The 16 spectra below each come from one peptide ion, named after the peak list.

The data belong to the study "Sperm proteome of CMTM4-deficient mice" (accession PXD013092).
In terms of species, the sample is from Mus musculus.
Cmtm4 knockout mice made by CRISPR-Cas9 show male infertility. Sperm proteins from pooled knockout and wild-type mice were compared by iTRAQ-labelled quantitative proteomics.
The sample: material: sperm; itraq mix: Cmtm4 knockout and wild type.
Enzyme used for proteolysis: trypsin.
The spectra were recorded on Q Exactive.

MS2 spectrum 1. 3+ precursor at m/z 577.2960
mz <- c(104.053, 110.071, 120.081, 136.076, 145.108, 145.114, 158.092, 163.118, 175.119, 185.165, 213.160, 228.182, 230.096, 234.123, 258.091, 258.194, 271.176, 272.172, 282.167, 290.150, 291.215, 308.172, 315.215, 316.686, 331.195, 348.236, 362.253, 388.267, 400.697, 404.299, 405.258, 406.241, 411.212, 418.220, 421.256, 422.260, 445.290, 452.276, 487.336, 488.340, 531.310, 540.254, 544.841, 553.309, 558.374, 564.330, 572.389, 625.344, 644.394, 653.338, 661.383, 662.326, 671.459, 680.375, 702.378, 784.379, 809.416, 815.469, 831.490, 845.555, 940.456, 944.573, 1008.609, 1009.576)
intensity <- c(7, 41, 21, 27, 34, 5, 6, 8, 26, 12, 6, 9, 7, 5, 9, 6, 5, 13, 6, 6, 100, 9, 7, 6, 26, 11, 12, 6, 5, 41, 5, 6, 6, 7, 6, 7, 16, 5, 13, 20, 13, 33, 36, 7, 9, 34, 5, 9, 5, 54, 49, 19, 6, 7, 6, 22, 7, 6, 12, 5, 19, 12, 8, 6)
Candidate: [+144.1021]-HEELMLGDPC[+57.0215]LK[+144.1021]
Estimated confidence: very likely, 90%
Taxon: Mus musculus
Peak identities:
291.22: y1
404.30: y2
564.33: y3
661.38: y4
331.20: y4++
282.17: b1
411.21: b2
540.25: b3
653.34: b4
784.38: b5
625.34: a4
230.10: int PC[+57.0215]-CO
258.09: int PC[+57.0215]
104.05: immonium M
110.07: immonium H
145.11: cleaved tag

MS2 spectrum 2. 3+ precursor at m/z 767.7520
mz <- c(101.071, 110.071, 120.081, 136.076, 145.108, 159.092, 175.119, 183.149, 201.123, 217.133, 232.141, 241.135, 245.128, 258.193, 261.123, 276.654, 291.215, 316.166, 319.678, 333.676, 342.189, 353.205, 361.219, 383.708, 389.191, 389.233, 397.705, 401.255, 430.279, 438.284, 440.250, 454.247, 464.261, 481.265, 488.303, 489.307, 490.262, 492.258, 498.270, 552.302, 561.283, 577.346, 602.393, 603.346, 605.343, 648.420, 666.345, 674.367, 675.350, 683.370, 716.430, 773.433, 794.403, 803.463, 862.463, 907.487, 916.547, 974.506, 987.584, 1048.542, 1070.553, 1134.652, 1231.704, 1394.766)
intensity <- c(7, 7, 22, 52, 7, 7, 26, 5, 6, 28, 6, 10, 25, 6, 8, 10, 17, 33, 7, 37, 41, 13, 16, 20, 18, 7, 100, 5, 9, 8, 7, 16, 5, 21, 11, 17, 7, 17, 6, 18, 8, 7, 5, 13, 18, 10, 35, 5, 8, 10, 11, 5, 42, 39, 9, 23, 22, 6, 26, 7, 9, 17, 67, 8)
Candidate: [+144.1021]-AHQANQLYPFAISLIESVR
Estimated confidence: near certain, 99%
Taxon: Mus musculus
Peak identities:
175.12: y1
361.22: y3
490.26: y4
603.35: y5
716.43: y6
803.46: y7
916.55: y8
987.58: y9
1134.65: y10
1231.70: y11
1394.77: y12
353.21: b2
481.27: b3
241.14: b3++
552.30: b4
276.65: b4++
666.35: b5
333.68: b5++
794.40: b6
397.71: b6++
907.49: b7
454.25: b7++
1070.55: b8
389.19: b6-NH3++
201.12: int IS
217.13: int PF-CO
245.13: int PF
261.12: int YP
316.17: int PFA
101.07: immonium Q
110.07: immonium H
120.08: immonium F
136.08: immonium Y
145.11: cleaved tag

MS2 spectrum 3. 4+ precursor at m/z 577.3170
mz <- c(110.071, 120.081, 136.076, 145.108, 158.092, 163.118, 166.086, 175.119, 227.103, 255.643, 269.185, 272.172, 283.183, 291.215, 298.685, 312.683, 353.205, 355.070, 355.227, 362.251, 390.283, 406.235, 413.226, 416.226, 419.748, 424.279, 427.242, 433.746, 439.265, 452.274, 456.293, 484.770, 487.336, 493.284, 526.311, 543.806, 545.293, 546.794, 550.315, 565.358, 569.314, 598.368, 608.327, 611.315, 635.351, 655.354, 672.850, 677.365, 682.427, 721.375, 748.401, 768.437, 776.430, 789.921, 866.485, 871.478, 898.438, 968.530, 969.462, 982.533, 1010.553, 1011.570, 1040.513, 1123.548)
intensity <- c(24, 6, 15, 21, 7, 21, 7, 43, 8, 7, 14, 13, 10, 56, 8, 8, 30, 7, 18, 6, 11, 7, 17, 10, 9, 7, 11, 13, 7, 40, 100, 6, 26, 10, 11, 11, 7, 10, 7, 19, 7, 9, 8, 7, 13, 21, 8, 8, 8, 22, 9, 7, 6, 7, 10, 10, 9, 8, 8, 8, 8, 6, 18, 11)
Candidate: [+144.1021]-AHVIVM[+15.9949]AATNRPNSIDPALR
Estimated confidence: very likely, 90%
Taxon: Mus musculus
Peak identities:
175.12: y1
456.29: y4
982.53: y9
677.37: y12++
748.40: y14++
353.21: b2
452.27: b3
565.36: b4
283.18: b4++
406.24: b6++
158.09: y1-NH3
439.27: y4-NH3
968.53: y18-H2O++
424.28: a3
110.07: immonium H
145.11: cleaved tag

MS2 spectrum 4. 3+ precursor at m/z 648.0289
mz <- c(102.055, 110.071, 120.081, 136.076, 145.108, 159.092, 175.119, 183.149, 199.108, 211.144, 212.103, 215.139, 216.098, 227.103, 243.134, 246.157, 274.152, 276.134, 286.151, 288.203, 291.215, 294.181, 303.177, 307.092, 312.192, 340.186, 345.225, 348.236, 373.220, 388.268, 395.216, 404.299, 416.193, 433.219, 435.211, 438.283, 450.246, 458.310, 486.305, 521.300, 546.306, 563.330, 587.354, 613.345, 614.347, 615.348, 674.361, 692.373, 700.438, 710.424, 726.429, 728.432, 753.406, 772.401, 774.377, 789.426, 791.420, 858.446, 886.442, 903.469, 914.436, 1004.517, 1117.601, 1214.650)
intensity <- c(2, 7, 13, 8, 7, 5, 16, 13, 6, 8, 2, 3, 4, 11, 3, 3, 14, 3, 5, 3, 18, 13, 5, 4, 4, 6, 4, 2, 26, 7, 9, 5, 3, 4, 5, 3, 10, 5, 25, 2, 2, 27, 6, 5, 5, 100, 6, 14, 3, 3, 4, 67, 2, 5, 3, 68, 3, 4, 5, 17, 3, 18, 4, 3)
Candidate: [+144.1021]-EVIELPLTNPELFQR
Estimated confidence: near certain, 99%
Taxon: Mus musculus
Peak identities:
175.12: y1
303.18: y2
450.25: y3
563.33: y4
692.37: y5
789.43: y6
395.22: y6++
903.47: y7
1004.52: y8
1117.60: y9
1214.65: y10
274.15: b1
373.22: b2
486.31: b3
615.35: b4
728.43: b5
286.15: y2-NH3
433.22: y3-NH3
546.31: y4-NH3
674.36: y5-H2O
772.40: y6-NH3
886.44: y7-NH3
710.42: b5-H2O
246.16: a1
345.23: a2
458.31: a3
587.35: a4
700.44: a5
183.15: int LP-CO
199.11: int PE-CO
211.14: int LP
212.10: int NP
215.14: int LT
216.10: int TN
227.10: int PE
243.13: int IE
276.13: int FQ
294.18: int PLT-H2O
312.19: int PLT
340.19: int ELP
102.06: immonium E
120.08: immonium F
145.11: cleaved tag

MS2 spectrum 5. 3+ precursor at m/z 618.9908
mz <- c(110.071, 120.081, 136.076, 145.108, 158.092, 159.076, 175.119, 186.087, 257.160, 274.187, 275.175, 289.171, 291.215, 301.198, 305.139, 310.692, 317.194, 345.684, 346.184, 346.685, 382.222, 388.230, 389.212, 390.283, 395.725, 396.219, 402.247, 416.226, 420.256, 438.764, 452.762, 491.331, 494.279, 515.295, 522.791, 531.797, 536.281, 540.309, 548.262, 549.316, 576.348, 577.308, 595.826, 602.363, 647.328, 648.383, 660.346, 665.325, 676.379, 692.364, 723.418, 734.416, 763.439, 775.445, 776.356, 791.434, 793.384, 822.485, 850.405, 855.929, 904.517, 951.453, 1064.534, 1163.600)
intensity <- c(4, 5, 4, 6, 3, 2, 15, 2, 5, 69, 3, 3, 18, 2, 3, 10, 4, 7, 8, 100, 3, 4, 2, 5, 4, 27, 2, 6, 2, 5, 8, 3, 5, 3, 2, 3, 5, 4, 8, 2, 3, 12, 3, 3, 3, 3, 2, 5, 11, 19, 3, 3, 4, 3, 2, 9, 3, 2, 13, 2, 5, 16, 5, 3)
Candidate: [+144.1021]-C[+57.0215]K[+144.1021]DVLTGQEFDVR
Estimated confidence: near certain, 99%
Taxon: Mus musculus
Peak identities:
175.12: y1
274.19: y2
389.21: y3
536.28: y4
665.33: y5
793.38: y6
850.41: y7
951.45: y8
1064.53: y9
1163.60: y10
305.14: b1
289.17: b2++
692.36: b3
346.69: b3++
791.43: b4
396.22: b4++
904.52: b5
452.76: b5++
531.80: b7++
595.83: b8++
660.35: b9++
158.09: y1-NH3
257.16: y2-NH3
776.36: y6-NH3
494.28: b6-H2O++
522.79: b7-H2O++
763.44: a4
159.08: int TG
186.09: int GQ
388.23: int K[+144.1021]D
120.08: immonium F
145.11: cleaved tag

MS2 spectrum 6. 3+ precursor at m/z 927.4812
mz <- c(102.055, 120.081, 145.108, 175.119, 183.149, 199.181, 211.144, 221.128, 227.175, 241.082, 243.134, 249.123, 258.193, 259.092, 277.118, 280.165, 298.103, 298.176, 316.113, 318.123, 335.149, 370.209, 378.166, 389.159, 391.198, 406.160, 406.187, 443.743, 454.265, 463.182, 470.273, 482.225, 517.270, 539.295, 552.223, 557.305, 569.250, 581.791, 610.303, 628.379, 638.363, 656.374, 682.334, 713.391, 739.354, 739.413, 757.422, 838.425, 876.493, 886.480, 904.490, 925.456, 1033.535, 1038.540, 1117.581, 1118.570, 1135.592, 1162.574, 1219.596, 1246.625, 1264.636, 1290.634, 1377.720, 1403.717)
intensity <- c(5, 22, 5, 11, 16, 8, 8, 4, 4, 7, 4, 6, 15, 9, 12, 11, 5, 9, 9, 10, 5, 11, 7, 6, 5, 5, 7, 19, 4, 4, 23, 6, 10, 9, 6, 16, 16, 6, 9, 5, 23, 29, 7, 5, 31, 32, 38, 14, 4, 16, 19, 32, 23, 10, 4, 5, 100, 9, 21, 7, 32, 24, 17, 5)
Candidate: [+144.1021]-LPDSVTFEEGALIEPLSVGIYAC[+57.0215]R
Estimated confidence: near certain, 99%
Taxon: Mus musculus
Peak identities:
175.12: y1
335.15: y2
406.19: y3
569.25: y4
682.33: y5
739.35: y6
838.43: y7
925.46: y8
1038.54: y9
1135.59: y10
1264.64: y11
1377.72: y12
258.19: b1
470.27: b3
557.31: b4
656.37: b5
757.42: b6
904.49: b7
1033.54: b8
1162.57: b9
1219.60: b10
1290.63: b11
1403.72: b12
318.12: y2-NH3
389.16: y3-NH3
552.22: y4-NH3
1117.58: y10-H2O
1118.57: y10-NH3
1246.63: y11-H2O
539.30: b4-H2O
638.36: b5-H2O
739.41: b6-H2O
886.48: b7-H2O
628.38: a5
876.49: a7
183.15: int PL-CO
199.18: int LI-CO
211.14: int PL
221.13: int TF-CO
227.18: int LI
241.08: int EE-H2O
243.13: int IE
249.12: int TF
259.09: int EE
277.12: int FE
280.17: int PLS-H2O
298.10: int EEG-H2O
298.18: int PLS
316.11: int EEG
378.17: int TFE
406.16: int FEE
454.27: int PLSVG
463.18: int FEEG
102.06: immonium E
120.08: immonium F
145.11: cleaved tag

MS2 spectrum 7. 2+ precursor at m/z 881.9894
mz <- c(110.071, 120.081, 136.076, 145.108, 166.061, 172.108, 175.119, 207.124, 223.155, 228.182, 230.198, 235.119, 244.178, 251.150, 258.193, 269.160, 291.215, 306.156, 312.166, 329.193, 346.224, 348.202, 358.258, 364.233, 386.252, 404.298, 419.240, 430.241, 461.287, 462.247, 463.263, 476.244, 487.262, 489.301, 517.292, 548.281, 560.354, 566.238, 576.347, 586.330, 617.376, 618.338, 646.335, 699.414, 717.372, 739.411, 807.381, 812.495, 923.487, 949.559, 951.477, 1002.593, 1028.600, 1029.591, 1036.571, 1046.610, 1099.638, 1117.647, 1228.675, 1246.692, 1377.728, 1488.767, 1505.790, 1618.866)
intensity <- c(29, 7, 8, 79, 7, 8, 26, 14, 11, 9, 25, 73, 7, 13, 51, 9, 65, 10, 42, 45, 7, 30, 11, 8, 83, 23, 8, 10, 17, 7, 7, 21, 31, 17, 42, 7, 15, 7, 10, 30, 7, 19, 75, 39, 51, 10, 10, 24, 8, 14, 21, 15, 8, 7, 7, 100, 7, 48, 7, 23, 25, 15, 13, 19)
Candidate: [+144.1021]-LQMEAPHIIVGTPGR
Estimated confidence: near certain, 99%
Taxon: Mus musculus
Peak identities:
175.12: y1
329.19: y3
430.24: y4
487.26: y5
586.33: y6
699.41: y7
812.50: y8
949.56: y9
1046.61: y10
1117.65: y11
1246.69: y12
1377.73: y13
1505.79: y14
258.19: b1
386.25: b2
517.29: b3
646.34: b4
717.37: b5
951.48: b7
476.24: b7++
312.17: y3-NH3
1028.60: y10-H2O
1029.59: y10-NH3
1099.64: y11-H2O
1228.68: y12-H2O
1488.77: y14-NH3
230.20: a1
358.26: a2
489.30: a3
618.34: a4
923.49: a7
207.12: int PH-CO
223.16: int HI-CO
235.12: int PH
251.15: int HI
306.16: int APH
348.20: int PHI
364.23: int HII
419.24: int APHI
461.29: int PHII
560.35: int PHIIV
617.38: int PHIIVG
110.07: immonium H
145.11: cleaved tag

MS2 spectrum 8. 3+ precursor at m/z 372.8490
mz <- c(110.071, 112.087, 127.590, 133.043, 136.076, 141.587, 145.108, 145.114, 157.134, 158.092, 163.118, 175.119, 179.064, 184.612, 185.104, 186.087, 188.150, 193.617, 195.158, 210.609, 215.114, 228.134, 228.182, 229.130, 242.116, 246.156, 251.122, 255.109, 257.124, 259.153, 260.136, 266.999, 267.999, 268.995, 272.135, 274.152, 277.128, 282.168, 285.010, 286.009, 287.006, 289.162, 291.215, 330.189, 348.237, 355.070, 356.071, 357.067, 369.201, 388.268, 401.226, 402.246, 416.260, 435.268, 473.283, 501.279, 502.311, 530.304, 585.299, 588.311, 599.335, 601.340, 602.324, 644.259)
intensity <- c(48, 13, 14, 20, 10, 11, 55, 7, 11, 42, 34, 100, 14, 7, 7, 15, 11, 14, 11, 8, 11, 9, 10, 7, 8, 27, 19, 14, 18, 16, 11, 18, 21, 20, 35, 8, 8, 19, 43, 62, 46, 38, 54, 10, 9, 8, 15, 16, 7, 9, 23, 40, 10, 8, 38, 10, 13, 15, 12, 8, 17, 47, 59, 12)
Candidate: [+144.1021]-HSC[+57.0215]DALNR
Estimated confidence: near certain, 99%
Taxon: Mus musculus
Peak identities:
175.12: y1
289.16: y2
402.25: y3
473.28: y4
588.31: y5
282.17: b1
141.59: b1++
369.20: b2
185.10: b2++
644.26: b4
158.09: y1-NH3
272.14: y2-NH3
110.07: immonium H
112.09: immonium R-NH3
133.04: immonium C(cam)
145.11: cleaved tag

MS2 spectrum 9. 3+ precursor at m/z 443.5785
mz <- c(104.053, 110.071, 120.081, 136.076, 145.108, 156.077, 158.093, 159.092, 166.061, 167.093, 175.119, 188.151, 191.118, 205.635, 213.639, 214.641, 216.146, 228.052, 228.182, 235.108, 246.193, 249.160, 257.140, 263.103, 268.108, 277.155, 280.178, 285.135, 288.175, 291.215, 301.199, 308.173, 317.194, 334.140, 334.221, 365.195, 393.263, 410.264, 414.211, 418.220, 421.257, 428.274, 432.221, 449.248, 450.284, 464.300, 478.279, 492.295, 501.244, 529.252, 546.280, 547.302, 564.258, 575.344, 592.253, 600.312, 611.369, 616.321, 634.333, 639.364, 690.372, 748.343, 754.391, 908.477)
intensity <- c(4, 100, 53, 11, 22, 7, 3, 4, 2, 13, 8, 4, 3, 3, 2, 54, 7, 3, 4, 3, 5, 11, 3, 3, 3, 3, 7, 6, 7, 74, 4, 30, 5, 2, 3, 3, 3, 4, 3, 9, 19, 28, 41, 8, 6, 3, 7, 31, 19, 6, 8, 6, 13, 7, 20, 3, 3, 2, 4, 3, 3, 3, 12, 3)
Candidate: [+144.1021]-YIAFDFHK[+144.1021]
Estimated confidence: near certain, 99%
Taxon: Mus musculus
Peak identities:
291.22: y1
428.27: y2
214.64: y2++
575.34: y3
288.18: y3++
690.37: y4
908.48: y6
308.17: b1
421.26: b2
492.30: b3
639.36: b4
754.39: b5
410.26: y2-H2O
280.18: a1
393.26: a2
464.30: a3
611.37: a4
235.11: int FD-CO
257.14: int FH-CO
263.10: int FD
285.14: int FH
334.14: int AFD
110.07: immonium H
120.08: immonium F
136.08: immonium Y
145.11: cleaved tag

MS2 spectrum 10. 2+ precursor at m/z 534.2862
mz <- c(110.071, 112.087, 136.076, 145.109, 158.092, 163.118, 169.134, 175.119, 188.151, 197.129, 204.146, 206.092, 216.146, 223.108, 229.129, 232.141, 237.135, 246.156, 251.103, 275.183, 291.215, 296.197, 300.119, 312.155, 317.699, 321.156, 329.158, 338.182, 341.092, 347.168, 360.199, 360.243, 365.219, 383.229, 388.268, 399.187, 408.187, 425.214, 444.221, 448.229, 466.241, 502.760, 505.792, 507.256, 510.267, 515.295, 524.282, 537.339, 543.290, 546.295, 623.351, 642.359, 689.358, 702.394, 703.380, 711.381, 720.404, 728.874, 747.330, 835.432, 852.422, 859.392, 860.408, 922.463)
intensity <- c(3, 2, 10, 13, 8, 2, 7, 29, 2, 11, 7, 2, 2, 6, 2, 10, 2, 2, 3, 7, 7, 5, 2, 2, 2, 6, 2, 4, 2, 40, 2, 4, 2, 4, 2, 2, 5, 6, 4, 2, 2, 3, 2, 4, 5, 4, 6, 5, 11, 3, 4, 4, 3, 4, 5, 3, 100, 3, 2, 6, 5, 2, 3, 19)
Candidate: [+144.1021]-AYSIENAR
Estimated confidence: very likely, 90%
Taxon: Mus musculus
Peak identities:
175.12: y1
246.16: y2
360.20: y3
689.36: y6
852.42: y7
216.15: b1
466.24: b3
158.09: y1-NH3
229.13: y2-NH3
448.23: b3-H2O
188.15: a1
112.09: immonium R-NH3
136.08: immonium Y
145.11: cleaved tag
Likely co-fragmented peptide: [+144.1021]-SDPVVSYR, charge 2, m/z 533.79; its peaks: y2 338.18, b2 347.17, y3 425.21, b3 444.22, y4 524.28, b4 543.29, y5 623.35, b5 642.36, y6 720.40, y7 835.43

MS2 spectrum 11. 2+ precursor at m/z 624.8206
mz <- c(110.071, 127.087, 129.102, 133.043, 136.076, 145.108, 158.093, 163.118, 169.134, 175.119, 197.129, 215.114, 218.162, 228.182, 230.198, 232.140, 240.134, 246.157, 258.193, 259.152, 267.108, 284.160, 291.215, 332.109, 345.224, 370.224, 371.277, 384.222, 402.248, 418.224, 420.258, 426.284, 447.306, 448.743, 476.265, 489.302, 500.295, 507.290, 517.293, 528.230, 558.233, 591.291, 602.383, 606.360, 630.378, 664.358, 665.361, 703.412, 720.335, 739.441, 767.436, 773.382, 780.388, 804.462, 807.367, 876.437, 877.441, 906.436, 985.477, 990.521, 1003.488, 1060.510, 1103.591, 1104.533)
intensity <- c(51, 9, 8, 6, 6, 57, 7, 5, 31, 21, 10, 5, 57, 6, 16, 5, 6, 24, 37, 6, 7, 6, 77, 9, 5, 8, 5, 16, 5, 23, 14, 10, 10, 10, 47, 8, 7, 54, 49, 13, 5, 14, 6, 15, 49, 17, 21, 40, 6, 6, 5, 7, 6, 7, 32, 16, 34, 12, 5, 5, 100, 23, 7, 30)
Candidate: [+144.1021]-TPVSEDMLGR
Estimated confidence: near certain, 99%
Peak identities:
175.12: y1
232.14: y2
345.22: y3
476.27: y4
591.29: y5
720.34: y6
807.37: y7
906.44: y8
1003.49: y9
246.16: b1
773.38: b6
158.09: y1-NH3
215.11: y2-NH3
985.48: y9-H2O
218.16: a1
284.16: int PVS
332.11: int SED
528.23: int PVSED
145.11: cleaved tag

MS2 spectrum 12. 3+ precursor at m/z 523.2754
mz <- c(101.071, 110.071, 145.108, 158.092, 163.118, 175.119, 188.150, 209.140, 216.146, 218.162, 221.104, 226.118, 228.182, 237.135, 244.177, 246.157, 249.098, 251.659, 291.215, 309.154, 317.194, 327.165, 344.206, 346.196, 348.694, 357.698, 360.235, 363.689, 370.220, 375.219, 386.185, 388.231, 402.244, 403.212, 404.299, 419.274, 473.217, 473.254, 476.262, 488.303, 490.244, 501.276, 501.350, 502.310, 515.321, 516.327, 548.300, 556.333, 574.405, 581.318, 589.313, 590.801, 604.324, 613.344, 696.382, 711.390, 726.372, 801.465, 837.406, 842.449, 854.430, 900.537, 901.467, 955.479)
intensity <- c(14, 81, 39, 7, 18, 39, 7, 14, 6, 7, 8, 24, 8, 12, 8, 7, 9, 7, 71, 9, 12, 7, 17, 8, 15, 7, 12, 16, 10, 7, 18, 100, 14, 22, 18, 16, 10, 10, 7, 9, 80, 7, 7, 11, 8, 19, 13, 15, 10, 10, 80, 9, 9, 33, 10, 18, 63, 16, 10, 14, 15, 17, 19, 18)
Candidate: [+144.1021]-ATAPQTQHVSPMR
Estimated confidence: near certain, 99%
Taxon: Mus musculus
Peak identities:
175.12: y1
403.21: y3
490.24: y4
589.31: y5
726.37: y6
363.69: y6++
854.43: y7
955.48: y8
590.80: y10++
216.15: b1
317.19: b2
388.23: b3
613.34: b5
842.45: b7
158.09: y1-NH3
386.19: y3-NH3
473.22: y4-NH3
837.41: y7-NH3
370.22: b3-H2O
696.38: b6-H2O
188.15: a1
360.24: a3
209.14: int HV-CO
226.12: int PQ
237.14: int HV
309.15: int PQT-H2O
327.17: int PQT
101.07: immonium Q
110.07: immonium H
145.11: cleaved tag

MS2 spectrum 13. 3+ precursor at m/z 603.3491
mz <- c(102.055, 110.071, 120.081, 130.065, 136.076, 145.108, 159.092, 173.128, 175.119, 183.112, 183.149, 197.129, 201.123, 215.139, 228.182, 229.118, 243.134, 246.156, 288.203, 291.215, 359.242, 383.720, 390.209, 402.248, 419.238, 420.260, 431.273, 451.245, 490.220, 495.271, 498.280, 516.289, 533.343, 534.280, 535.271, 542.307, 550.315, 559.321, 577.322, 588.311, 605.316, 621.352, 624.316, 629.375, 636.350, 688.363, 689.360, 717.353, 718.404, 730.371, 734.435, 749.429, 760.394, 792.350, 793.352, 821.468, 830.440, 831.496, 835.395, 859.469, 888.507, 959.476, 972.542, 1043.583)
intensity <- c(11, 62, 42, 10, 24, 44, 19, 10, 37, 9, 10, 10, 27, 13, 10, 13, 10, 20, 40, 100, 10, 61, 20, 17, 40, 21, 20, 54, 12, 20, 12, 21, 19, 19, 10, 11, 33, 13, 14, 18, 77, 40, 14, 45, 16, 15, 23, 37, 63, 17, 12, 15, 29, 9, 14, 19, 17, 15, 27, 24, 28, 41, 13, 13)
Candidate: [+144.1021]-FGANAILGVSLAVC[+57.0215]K[+144.1021]
Estimated confidence: near certain, 99%
Peak identities:
291.22: y1
451.25: y2
550.32: y3
621.35: y4
734.44: y5
821.47: y6
534.28: b4
605.32: b5
718.40: b6
888.51: b8
629.38: y11-NH3++
577.32: a5
120.08: immonium F
145.11: cleaved tag

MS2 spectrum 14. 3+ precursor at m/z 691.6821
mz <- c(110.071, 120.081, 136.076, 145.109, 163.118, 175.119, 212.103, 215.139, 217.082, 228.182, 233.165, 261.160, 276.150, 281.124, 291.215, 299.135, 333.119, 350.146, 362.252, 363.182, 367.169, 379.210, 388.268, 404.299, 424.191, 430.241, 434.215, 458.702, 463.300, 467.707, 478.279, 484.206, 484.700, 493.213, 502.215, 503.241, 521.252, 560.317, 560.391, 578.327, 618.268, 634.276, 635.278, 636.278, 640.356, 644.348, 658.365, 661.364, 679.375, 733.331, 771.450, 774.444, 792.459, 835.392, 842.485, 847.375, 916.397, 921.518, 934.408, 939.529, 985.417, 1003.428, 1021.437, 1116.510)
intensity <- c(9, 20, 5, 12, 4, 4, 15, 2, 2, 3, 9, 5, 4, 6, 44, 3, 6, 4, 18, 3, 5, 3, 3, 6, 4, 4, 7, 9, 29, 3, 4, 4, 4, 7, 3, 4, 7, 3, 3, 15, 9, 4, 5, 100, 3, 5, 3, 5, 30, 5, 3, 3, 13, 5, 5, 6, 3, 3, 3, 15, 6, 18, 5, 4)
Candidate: [+144.1021]-MSASDPNSSIFLTDTAK[+144.1021]
Estimated confidence: near certain, 99%
Taxon: Mus musculus
Peak identities:
291.22: y1
362.25: y2
463.30: y3
578.33: y4
679.38: y5
792.46: y6
939.53: y7
276.15: b1
363.18: b2
434.22: b3
521.25: b4
636.28: b5
733.33: b6
847.38: b7
934.41: b8
1021.44: b9
560.32: y4-H2O
661.36: y5-H2O
774.44: y6-H2O
921.52: y7-H2O
503.24: b4-H2O
618.27: b5-H2O
916.40: b8-H2O
1003.43: b9-H2O
1116.51: b10-H2O
212.10: int PN
215.14: int LT
217.08: int TD
233.17: int IF-CO
261.16: int IF
281.12: int PNS-H2O
299.14: int PNS
120.08: immonium F
145.11: cleaved tag

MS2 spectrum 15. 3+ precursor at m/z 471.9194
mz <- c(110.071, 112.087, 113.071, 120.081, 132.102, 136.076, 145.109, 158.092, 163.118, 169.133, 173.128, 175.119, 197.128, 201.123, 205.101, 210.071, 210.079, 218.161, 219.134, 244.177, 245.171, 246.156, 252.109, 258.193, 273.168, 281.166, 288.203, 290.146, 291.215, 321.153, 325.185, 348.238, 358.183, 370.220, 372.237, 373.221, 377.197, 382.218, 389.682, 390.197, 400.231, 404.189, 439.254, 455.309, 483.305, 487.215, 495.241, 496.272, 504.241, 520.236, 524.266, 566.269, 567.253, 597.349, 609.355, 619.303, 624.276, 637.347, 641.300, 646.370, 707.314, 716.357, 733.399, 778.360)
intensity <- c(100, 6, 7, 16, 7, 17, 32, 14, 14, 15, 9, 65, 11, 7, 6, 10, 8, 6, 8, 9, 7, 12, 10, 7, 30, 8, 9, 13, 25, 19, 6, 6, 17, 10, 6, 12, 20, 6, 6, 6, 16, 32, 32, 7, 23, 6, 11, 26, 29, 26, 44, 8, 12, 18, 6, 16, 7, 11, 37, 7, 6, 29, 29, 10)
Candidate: [+144.1021]-GAPLNTPVTEDR
Estimated confidence: near certain, 99%
Taxon: Mus musculus
Peak identities:
175.12: y1
290.15: y2
520.24: y4
619.30: y5
716.36: y6
273.17: b2
370.22: b3
483.31: b4
597.35: b5
158.09: y1-NH3
252.11: y4-NH3++
245.17: a2
455.31: a4
325.19: int PLN
112.09: immonium R-NH3
145.11: cleaved tag

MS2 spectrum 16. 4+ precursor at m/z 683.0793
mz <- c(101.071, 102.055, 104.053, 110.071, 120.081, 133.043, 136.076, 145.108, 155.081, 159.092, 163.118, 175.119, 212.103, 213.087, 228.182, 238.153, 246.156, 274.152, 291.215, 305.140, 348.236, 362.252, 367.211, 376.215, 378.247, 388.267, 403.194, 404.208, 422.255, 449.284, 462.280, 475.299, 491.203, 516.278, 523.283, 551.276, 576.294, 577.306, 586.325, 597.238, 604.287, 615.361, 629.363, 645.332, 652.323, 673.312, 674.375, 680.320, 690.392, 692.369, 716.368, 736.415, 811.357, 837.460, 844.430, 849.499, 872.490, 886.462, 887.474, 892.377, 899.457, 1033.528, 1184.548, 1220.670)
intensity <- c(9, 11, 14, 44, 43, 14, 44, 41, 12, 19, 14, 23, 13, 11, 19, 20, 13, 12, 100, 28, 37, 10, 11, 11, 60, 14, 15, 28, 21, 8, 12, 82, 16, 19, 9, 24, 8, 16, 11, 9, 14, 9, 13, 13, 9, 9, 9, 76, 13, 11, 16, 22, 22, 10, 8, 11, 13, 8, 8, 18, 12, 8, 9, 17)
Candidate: [+144.1021]-C[+57.0215]VFEMPNENDK[+144.1021]LNDMEPSK[+144.1021]
Estimated confidence: very likely, 90%
Taxon: Mus musculus
Peak identities:
291.22: y1
378.25: y2
475.30: y3
238.15: y3++
305.14: b1
404.21: b2
551.28: b3
680.32: b4
811.36: b5
586.33: y4-H2O
376.22: a2
523.28: a3
652.32: a4
212.10: int PN
615.36: int NDK[+144.1021]L
102.06: immonium E
104.05: immonium M
120.08: immonium F
133.04: immonium C(cam)
145.11: cleaved tag